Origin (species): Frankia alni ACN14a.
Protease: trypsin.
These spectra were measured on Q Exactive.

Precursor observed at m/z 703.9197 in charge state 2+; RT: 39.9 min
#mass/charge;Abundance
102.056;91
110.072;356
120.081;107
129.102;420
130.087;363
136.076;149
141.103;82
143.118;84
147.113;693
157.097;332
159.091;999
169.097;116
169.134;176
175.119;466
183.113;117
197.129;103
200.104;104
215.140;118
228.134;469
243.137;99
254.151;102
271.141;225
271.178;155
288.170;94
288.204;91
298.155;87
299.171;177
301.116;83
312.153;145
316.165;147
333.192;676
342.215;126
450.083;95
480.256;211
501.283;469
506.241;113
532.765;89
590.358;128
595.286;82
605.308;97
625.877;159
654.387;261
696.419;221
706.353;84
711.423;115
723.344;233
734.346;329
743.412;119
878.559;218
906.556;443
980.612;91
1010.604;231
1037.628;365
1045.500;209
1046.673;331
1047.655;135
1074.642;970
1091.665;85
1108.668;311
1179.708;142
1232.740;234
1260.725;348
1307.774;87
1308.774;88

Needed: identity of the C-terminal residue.
That is lysine (K).

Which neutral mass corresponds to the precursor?
First m/z − 1.00728, then × 2: 1405.825 Da.

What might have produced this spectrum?
VGAAAGLRPLPAWK
Estimated confidence: confident, 99%

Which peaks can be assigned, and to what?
{"a2": 129.10, "y1-NH3": 130.09, "int(PA-CO)": 141.10, "y1": 147.11, "b2": 157.10, "imm. W": 159.09, "int(PA)": 169.10, "int(GAA)": 200.10, "b3": 228.13, "int(GAAA)": 271.14, "a4": 271.18, "b4": 299.17, "y2-NH3": 316.17, "y2": 333.19, "y4": 501.28, "y11²⁺": 590.36, "y12²⁺": 625.88, "y13²⁺": 654.39, "b8": 696.42, "y6": 711.42, "a10": 878.56, "b10": 906.56, "y8": 980.61, "y9": 1037.63, "b12": 1074.64, "y10": 1108.67, "y11": 1179.71, "b13": 1260.73, "y13": 1307.77, "y13+i": 1308.77}